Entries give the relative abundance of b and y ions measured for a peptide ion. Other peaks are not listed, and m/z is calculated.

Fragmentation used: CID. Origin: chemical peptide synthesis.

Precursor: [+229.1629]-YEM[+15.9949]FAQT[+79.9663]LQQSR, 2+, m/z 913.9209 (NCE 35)
262.151 : 20 = y2
390.210 : 120 = y3
393.234 : 110 = b1
518.268 : 270 = y4
522.276 : 280 = b2
631.352 : 999 = y5
669.312 : 130 = b3
812.366 : 90 = y6
816.380 : 799 = b4
887.417 : 230 = b5
940.425 : 20 = y7
1011.462 : 90 = y8
1015.476 : 220 = b6
1158.530 : 80 = y9
1305.566 : 80 = y10
1309.574 : 10 = b8
1434.608 : 20 = y11
1437.632 : 100 = b9
1565.691 : 40 = b10

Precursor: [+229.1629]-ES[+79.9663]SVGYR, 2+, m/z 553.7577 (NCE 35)
175.119 : 160 = y1
338.182 : 170 = y2
359.213 : 120 = b1
395.204 : 719 = y3
526.211 : 240 = b2
581.304 : 999 = y5
613.243 : 50 = b3
712.312 : 260 = b4
748.303 : 120 = y6
769.333 : 160 = b5
932.396 : 190 = b6

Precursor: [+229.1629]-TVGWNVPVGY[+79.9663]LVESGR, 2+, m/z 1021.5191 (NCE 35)
319.172 : 40 = y3
331.218 : 70 = b1
430.286 : 290 = b2
448.215 : 60 = y4
487.308 : 110 = b3
530.247 : 10 = y9^2
547.283 : 30 = y5
628.308 : 20 = y11^2
660.367 : 50 = y6
673.387 : 140 = b4
685.329 : 20 = y12^2
787.430 : 500 = b5
806.880 : 30 = y14^2
856.414 : 50 = y15^2
886.498 : 829 = b6
903.397 : 40 = y7
960.419 : 210 = y8
983.551 : 100 = b7
1059.487 : 90 = y9
1082.620 : 130 = b8
1139.641 : 100 = b9
1156.540 : 999 = y10
1255.608 : 230 = y11
1369.651 : 190 = y12
1382.671 : 20 = b10
1495.755 : 50 = b11
1555.730 : 80 = y13
1594.823 : 80 = b12
1612.752 : 519 = y14
1711.820 : 50 = y15
1723.866 : 100 = b13
1867.919 : 40 = b15

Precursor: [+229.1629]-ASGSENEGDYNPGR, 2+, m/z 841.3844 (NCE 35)
301.207 : 50 = b1
329.193 : 110 = y3
388.239 : 80 = b2
443.236 : 70 = y4
445.261 : 40 = b3
511.220 : 30 = y9^2
532.293 : 70 = b4
575.742 : 30 = y10^2
606.299 : 999 = y5
619.258 : 30 = y11^2
647.768 : 40 = y12^2
661.335 : 170 = b5
691.284 : 40 = y13^2
721.326 : 80 = y6
775.378 : 190 = b6
778.348 : 290 = y7
904.421 : 190 = b7
907.390 : 60 = y8
961.442 : 60 = b8
1021.433 : 130 = y9
1076.469 : 909 = b9
1150.476 : 30 = y10
1237.508 : 30 = y11
1239.533 : 50 = b10
1294.529 : 60 = y12
1353.576 : 190 = b11
1381.562 : 130 = y13
1507.650 : 90 = b13

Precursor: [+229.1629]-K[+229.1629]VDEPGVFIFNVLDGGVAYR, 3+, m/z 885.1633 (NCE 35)
294.218 : 20 = b1^2
338.182 : 30 = y2
343.752 : 20 = b2^2
401.265 : 40 = b3^2
409.219 : 70 = y3
465.787 : 230 = b4^2
508.288 : 30 = y4
514.313 : 50 = b5^2
565.309 : 60 = y5
587.428 : 30 = b1
592.358 : 589 = b7^2
605.814 : 30 = y11^2
622.331 : 729 = y6
665.892 : 999 = b8^2
686.497 : 20 = b2
722.434 : 719 = b9^2
735.891 : 10 = y13^2
737.358 : 410 = y7
795.968 : 300 = b10^2
801.523 : 270 = b3
850.442 : 699 = y8
852.990 : 480 = b11^2
902.524 : 310 = b12^2
930.566 : 160 = b4
949.510 : 210 = y9
1016.580 : 270 = b14^2
1045.090 : 20 = b15^2
1063.553 : 400 = y10
1073.601 : 80 = b16^2
1084.640 : 40 = b6
1183.709 : 150 = b7
1210.621 : 519 = y11
1240.186 : 90 = b19^2
1323.706 : 160 = y12
1330.777 : 80 = b8
1443.861 : 60 = b9
1470.774 : 140 = y13
1569.842 : 10 = y14
1590.930 : 20 = b10
1626.864 : 10 = y15
1723.917 : 60 = y16
1852.959 : 100 = y17

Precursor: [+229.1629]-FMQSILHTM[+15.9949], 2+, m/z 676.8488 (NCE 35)
267.101 : 97 = y2
377.239 : 97 = b1
404.160 : 171 = y3
488.733 : 49 = y8^2
508.279 : 49 = b2
517.244 : 97 = y4
543.802 : 317 = b7^2
594.326 : 999 = b8^2
636.338 : 779 = b3
723.370 : 73 = b4
836.454 : 341 = b5
949.538 : 755 = b6
976.459 : 97 = y8
1086.597 : 171 = b7
1187.644 : 49 = b8

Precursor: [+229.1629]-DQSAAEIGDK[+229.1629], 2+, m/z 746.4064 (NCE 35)
345.197 : 350 = b1
376.276 : 979 = y1
473.256 : 150 = b2
491.303 : 60 = y2
548.324 : 380 = y3
560.288 : 140 = b3
631.325 : 230 = b4
661.408 : 430 = y4
702.362 : 280 = b5
790.451 : 150 = y5
831.405 : 519 = b6
861.488 : 210 = y6
932.525 : 140 = y7
944.489 : 320 = b7
1001.510 : 90 = b8
1019.557 : 200 = y8
1116.537 : 999 = b9
1147.616 : 180 = y9